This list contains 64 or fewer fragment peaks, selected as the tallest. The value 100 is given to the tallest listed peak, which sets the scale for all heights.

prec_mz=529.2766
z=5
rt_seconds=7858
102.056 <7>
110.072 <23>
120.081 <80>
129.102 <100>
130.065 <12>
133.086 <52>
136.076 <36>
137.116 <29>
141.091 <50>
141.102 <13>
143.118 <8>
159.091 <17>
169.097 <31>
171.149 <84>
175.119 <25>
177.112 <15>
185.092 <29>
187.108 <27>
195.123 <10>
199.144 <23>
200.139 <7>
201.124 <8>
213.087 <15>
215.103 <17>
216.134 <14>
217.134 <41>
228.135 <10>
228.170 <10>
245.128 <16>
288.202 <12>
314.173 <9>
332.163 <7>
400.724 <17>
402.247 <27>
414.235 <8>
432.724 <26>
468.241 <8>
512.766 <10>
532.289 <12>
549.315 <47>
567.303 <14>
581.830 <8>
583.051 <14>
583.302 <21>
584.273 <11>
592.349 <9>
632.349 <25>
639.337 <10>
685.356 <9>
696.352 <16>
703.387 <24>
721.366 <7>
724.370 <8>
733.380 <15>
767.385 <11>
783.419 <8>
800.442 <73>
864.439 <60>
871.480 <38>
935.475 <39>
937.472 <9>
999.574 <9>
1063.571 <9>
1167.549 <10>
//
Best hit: VVDPFSKKDWYDVKAPAM[+15.9949]FNIR 99%
Modified residues: oxidation on M18 | Error: +3.9 ppm | Explained intensity: 52% | Backbone bonds with an ion: 13 of 21 | Protein: Small ribosomal subunit protein eS1 (RPS3A, P61247) | Measured neutral mass: 2641.347 Da | Stretches of unproven order: P4-Y11
Labelled peaks:
Imm-F	120.081
Imm-Y	136.076
Imm-W	159.091
a2	171.149
y1	175.119
b2	199.144
y2	288.202
b3	314.173
internal-PFS	332.163
y7-64^2	400.724
y3	402.247
internal-DVKA	414.235
y7^2	432.724
y8^2	468.241
y9^2	532.289
y4	549.315
y10^2	581.830
y5-64	632.349
y11^2	639.337
y5	696.352
y6-64	703.387
y6	767.385
y7-64	800.442
y7	864.439
y8-64	871.480
y8	935.475
y9-64	999.574
y9	1063.571

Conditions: The sample comes from Homo sapiens. Conditions of this sample: material: breast tumour tissue (FFPE) spiked with super-SILAC mix. The proteins were cleaved with trypsin. Fragment ions were generated by HCD.